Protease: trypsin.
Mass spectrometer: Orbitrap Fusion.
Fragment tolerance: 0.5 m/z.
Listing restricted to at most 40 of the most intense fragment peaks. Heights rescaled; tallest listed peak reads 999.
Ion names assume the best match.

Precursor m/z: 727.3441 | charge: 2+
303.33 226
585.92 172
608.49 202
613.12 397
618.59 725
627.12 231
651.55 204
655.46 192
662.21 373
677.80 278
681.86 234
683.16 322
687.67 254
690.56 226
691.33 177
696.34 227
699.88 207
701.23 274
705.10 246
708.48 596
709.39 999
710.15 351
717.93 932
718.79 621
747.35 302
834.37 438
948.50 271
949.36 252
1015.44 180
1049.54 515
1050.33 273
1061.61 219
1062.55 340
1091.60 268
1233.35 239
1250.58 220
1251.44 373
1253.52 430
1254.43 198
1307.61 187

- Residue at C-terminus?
  Lysine (K)

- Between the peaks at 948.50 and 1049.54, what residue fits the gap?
  The residue matching the gap of 101.04 is threonine (T), residue mass 101.05.

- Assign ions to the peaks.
  y3	303.33
y7	747.35
y8	834.37
y9	948.50
y10	1049.54
y12	1253.52
y13²⁺	677.80
b12	1250.58
b13	1307.61
b10-H2O	1062.55
y12 iso1	1254.43

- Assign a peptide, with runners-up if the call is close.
  1) VTGFTNSEEDAVGK 99%

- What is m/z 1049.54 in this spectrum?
  m/z 1049.54 is due to y10, that is, the last 10 residues (TNSEEDAVGK), charge 1+.

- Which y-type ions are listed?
  y3, y7, y8, y9, y10, y12 and y13.

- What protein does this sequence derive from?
  DJ-1/PfpI domain-containing protein (KP509_30G059300, A0A8T2R520), residues 158 to 171.

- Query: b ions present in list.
  b12 and b13.